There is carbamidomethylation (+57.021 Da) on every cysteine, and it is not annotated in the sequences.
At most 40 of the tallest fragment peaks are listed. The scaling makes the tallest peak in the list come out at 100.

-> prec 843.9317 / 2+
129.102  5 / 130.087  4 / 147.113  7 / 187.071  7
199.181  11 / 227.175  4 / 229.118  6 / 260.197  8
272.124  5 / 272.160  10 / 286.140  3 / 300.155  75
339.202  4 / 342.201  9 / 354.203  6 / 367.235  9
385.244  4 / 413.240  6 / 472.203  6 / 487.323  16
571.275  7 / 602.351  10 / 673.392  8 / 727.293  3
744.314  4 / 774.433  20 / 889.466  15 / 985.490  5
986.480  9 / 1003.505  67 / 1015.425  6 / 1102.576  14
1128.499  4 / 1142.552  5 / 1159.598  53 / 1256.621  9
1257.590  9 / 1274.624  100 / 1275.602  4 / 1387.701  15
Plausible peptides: {"ADLIDGVNDTADNLLK": 0.99}
Formula: C71H119N19O28
Precursor error: +1.0 ppm
Intensity explained: 90%
Bonds covered: 13 of 15
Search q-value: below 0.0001
From protein: inositol-3-phosphate synthase (SMACR_06543, A0A8S8ZXD5)
Taxon: Sordaria macrospora
Observed mass: 1685.849 Da
Specificity: one end was not made by the enzyme
Marked peaks:
mz,ion
147.113,y(1)
260.197,y(2)
487.323,y(4)
602.351,y(5)
673.392,y(6)
774.433,y(7)
889.466,y(8)
1003.505,y(9)
1102.576,y(10)
1159.598,y(11)
1274.624,y(12)
1387.701,y(13)
187.071,b(2)
300.155,b(3)
413.240,b(4)
129.102,y(1)-18
130.087,y(1)-17
985.490,y(9)-18
986.480,y(9)-17
1256.621,y(12)-18
1257.590,y(12)-17
272.160,a(3)
385.244,a(4)
199.181,internal-LI-28
227.175,internal-LI
229.118,internal-DL
272.124,internal-DGV
286.140,internal-IDG
342.201,internal-DLI

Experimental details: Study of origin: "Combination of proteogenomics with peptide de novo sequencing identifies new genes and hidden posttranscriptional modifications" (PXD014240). The sample comes from Sordaria macrospora. Proteins were subjected to digestion with trypsin.